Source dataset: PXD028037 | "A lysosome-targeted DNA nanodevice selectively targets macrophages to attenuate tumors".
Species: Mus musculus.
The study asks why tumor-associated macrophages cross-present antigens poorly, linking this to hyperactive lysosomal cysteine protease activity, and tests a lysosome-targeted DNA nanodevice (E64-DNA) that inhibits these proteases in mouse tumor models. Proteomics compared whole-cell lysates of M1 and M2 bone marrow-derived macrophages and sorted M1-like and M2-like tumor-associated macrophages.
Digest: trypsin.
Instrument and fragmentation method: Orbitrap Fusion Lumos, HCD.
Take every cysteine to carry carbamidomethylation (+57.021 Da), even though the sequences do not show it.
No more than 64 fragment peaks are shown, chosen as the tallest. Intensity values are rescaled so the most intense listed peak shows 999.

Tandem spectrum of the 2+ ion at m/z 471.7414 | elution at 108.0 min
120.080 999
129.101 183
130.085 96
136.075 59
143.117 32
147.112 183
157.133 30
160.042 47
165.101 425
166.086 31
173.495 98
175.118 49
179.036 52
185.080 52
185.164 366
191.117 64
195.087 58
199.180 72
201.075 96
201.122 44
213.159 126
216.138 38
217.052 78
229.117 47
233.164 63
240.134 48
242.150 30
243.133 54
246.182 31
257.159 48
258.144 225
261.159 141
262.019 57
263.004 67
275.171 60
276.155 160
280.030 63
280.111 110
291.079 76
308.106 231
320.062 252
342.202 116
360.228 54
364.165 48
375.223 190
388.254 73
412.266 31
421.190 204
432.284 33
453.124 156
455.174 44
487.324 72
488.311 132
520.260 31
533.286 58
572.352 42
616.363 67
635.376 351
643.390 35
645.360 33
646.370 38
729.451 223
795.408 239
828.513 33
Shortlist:
1. FCFLVEK: 99%
Modifications: only the fixed ones
Molecular formula: C45H67N9O11S
Calculated mass: 941.4681 Da
Precursor error: +0.2 ppm
Matched intensity: 59%
Cleavages seen: 6 of 6
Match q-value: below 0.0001
Organism: Mus musculus
Order taken from the database: none
Ion assignments: immonium F (120.080), y(1)-H2O (129.101), y(1)-NH3 (130.085), y(1) (147.112), internal-LV-CO (185.164), internal-VE-CO (201.122), internal-LV (213.159), internal-VE (229.117), internal-FL-CO (233.164), y(2)-H2O (258.144), internal-FL (261.159), y(2) (276.155), a(2) (280.111), b(2) (308.106), internal-LVE (342.202), internal-FLV (360.228), y(3) (375.223), internal-CFL (421.190), b(3) (455.174), y(4) (488.311), internal-CFLV (520.260), y(5) (635.376), y(6) (795.408)